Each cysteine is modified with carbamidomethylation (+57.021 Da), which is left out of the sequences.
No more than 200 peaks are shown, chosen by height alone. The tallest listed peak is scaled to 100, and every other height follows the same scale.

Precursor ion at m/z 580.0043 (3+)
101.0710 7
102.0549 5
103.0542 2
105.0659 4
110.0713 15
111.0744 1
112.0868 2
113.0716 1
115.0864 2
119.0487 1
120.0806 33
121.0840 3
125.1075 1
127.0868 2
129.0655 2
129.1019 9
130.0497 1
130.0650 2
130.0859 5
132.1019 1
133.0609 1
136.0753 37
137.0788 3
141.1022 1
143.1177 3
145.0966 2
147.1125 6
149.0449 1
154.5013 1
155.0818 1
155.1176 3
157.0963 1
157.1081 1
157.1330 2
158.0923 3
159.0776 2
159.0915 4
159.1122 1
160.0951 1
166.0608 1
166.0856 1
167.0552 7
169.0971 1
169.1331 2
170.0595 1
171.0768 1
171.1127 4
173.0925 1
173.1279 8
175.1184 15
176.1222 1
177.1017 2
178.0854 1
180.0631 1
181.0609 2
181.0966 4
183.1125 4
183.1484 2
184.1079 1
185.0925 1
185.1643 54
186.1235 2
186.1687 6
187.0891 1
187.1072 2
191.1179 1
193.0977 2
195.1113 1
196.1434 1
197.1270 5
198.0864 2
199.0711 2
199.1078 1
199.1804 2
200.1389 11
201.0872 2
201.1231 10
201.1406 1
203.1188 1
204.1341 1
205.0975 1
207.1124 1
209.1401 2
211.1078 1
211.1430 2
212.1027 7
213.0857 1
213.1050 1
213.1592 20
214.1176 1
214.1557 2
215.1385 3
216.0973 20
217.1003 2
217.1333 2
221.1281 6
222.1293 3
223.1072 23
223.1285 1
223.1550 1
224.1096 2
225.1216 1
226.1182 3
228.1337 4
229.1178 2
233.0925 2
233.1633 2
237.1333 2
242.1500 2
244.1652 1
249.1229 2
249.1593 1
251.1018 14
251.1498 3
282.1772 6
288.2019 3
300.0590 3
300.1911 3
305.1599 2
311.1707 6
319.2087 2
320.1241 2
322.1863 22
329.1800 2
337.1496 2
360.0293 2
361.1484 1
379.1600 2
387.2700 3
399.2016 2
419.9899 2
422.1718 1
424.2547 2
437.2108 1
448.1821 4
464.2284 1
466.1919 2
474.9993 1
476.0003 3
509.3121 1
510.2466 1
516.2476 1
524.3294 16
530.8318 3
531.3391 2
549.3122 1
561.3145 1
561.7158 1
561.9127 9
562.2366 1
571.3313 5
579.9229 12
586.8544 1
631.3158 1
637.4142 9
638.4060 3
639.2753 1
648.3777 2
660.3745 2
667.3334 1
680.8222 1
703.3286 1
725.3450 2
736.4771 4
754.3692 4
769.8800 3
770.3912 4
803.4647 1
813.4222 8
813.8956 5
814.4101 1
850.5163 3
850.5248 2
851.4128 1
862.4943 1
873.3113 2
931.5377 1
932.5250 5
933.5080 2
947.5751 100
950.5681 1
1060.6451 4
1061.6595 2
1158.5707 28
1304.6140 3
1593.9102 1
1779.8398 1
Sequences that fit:
* VLSYSQLPNVIHVIR | very high
Chemical formula: C80H132N22O21; Precursor error: -1.5 ppm; Explained intensity: 54%; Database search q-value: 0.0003
Annotated peaks: 101.0710 = Q immonium, 110.0713 = H immonium, 111.0744 = H immonium M+1, 112.0868 = R-NH3 immonium, 136.0753 = Y immonium, 137.0788 = Y immonium M+1, 157.1081 = y_1-H2O, 158.0923 = y_1-NH3, 173.1279 = internal-LS-CO, 175.1184 = y_1, 176.1222 = y_1 M+1, 183.1125 = internal-LS-H2O, 183.1484 = internal-LP-CO, 184.1079 = internal-PN-CO, 185.1643 = a_2, 186.1235 = internal-NV-CO, 186.1687 = a_2 M+1, 198.0864 = internal-SQ-H2O, 201.1231 = internal-LS, 209.1401 = internal-HV-CO, 211.1430 = internal-LP, 212.1027 = internal-PN, 213.1050 = internal-PN M+1, 213.1592 = b_2, 214.1176 = internal-NV, 214.1557 = internal-QL-CO, 216.0973 = internal-SQ, 217.1003 = internal-SQ M+1, 223.1072 = internal-SY-CO, 223.1550 = internal-IH-CO, 224.1096 = internal-SY-CO M+1, 233.0925 = internal-SY-H2O, 237.1333 = internal-HV, 242.1500 = internal-QL, 251.1018 = internal-SY, 251.1498 = internal-IH, 282.1772 = b_3-H2O, 288.2019 = y_2, 300.1911 = b_3, 311.1707 = internal-PNV, 319.2087 = y_5^2, 329.1800 = internal-SQL, 361.1484 = internal-YSQ-H2O, 379.1600 = internal-YSQ, 387.2700 = y_3, 424.2547 = internal-LPNV, 466.1919 = internal-SYSQ, 524.3294 = y_4, 530.8318 = y_9^2, 561.3145 = internal-PNVIH, 637.4142 = y_5, 736.4771 = y_6, 850.5248 = y_7, 947.5751 = y_8

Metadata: Peptides were produced with trypsin as the protease. Measured on Q Exactive. Fragments with a clear isotope pattern were recalculated as singly charged ions.